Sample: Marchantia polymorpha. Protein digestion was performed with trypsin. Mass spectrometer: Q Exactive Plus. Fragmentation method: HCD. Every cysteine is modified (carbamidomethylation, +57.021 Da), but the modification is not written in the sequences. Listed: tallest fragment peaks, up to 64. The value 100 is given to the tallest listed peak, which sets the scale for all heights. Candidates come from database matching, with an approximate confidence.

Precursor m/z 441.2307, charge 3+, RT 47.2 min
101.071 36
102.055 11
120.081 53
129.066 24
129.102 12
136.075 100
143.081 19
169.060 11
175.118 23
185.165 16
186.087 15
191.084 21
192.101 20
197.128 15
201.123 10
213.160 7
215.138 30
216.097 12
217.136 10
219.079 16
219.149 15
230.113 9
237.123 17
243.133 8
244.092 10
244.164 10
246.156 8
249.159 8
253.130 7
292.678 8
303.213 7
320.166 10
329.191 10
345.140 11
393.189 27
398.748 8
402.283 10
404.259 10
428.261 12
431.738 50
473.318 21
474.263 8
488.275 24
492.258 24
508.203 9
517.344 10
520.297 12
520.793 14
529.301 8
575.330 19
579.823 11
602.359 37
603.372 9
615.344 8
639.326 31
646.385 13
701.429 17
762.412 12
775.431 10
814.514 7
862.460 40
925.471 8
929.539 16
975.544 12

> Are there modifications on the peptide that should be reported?
No, none.

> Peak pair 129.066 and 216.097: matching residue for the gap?
The residue matching the gap of 87.031 is serine (S), residue mass 87.032.

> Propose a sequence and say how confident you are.
GASMISEEITKR
Match probability: 0.99
Alternative assignments: none in contention

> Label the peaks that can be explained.
431.738: y7²⁺
862.460: y7
101.071: a2
488.275: y8²⁺
129.066: b2
175.118: y1
646.385: y5
216.097: b3
975.544: y8
102.055: E immonium
404.259: y3
775.431: y6
517.344: y4
303.213: y2

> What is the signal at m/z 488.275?
m/z 488.275 is identified as y8²⁺, representing the last 8 residues (ISEEITKR), charge 2+.

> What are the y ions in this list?
y1, y2, y3, y4, y5, y6, y7 and y8.